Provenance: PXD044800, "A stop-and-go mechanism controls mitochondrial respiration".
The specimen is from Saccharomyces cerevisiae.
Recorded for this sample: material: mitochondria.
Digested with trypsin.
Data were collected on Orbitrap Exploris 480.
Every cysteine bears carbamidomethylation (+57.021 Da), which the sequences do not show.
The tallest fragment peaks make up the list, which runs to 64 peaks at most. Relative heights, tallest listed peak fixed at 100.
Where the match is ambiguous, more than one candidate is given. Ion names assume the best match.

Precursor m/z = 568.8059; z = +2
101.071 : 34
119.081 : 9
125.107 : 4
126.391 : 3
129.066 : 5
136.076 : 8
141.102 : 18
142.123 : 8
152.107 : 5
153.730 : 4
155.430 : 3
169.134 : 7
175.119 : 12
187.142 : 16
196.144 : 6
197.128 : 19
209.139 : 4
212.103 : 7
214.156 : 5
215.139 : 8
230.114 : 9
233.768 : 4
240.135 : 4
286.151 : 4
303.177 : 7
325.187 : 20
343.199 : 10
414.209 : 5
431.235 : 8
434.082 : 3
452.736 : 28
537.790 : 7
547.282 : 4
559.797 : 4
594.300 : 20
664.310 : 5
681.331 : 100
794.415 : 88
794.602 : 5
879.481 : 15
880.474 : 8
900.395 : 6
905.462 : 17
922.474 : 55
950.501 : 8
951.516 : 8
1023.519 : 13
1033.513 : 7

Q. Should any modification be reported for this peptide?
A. No.

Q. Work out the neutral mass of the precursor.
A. Subtract 1.00728 from the m/z and multiply the result by 2: 1135.597 Da.

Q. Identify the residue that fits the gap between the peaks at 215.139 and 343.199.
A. Subtraction gives 128.060, which matches the residue mass of glutamine (Q) (128.059).

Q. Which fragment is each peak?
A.
101.07	imm Q
136.08	imm Y
175.12	y1
187.14	a2
197.13	b2-H2O
212.10	internal-TQ-H2O
215.14	b2
230.11	internal-TQ
286.15	y2-NH3
303.18	y2
325.19	b3-H2O
343.20	b3
414.21	y3-NH3
431.24	y3
452.74	y7-H2O 2+
559.80	precursor-H2O 2+
594.30	y4
664.31	y5-NH3
681.33	y5
794.42	y6
922.47	y7
1023.52	y8

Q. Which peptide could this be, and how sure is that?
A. LTQLSYQQR
Reliability: almost certain

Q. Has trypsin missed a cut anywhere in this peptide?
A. The peptide contains none.